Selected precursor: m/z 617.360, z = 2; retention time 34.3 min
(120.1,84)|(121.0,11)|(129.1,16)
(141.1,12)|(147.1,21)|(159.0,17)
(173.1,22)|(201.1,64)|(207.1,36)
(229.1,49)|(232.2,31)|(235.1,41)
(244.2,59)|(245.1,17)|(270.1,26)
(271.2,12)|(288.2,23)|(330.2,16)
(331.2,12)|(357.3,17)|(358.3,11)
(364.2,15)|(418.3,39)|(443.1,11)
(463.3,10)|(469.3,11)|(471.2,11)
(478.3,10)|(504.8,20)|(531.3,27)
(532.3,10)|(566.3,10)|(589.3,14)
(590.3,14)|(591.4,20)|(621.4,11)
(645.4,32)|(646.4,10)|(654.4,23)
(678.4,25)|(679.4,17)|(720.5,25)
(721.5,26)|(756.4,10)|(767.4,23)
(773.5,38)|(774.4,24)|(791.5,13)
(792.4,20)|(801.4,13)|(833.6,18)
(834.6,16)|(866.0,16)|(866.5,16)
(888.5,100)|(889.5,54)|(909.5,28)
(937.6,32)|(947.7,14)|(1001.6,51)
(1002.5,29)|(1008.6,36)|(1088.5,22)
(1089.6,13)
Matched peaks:
m/z 129.1: y1-H2O
m/z 141.1: b2-H2O
m/z 147.1: y1
m/z 159.0: b2
m/z 244.2: y2
m/z 270.1: b3-H2O
m/z 288.2: b3
m/z 357.3: y3
m/z 720.5: y6
m/z 833.6: y7
Match: GTELITVYIPK (0.90)
Molecular formula: C58H96N12O17 | Calculated mass: 1232.7016 Da | Bond coverage: 7 of 10 | From protein: Peptide chain release factor subunit 1 (prf1, A9A1E3) | Location: 31-41 | Taxon: Nitrosopumilus maritimus | Measured neutral mass: 1232.705 Da | Residues whose order the peaks leave open: G1-T2, T6-Y8

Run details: The sample was prepared from Nitrosopumilus maritimus SCM1. Experimental condition: strain: SCM1; material: whole cells; medium: trace metal clean medium with 1 mM ammonia. The protease used was trypsin. Which instrument? Orbitrap Fusion. Fragment tolerance: 0.5 m/z.